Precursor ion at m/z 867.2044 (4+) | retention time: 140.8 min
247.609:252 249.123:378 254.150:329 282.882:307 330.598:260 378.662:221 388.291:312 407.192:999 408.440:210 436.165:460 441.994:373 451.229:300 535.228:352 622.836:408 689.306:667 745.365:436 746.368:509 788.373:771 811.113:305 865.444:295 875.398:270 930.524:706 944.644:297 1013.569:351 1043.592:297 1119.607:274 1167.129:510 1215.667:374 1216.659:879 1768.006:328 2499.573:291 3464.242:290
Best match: TFPGVC(cam)FQVPPPDPEAIDKVDLLGGELADIKK
Estimated confidence: 0.60
Precursor neutral mass: 3464.788 Da
Peak labels:
ion	m/z
y9	930.524
y22^2	1167.129
b2	249.123
y23^2	1215.667
y3	388.291

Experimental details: Sample from Sparus aurata. Conditions of this sample: material: skin mucus; treatment: hypoxia. Proteolytic enzyme: trypsin. The mass spectrometer was Q Exactive.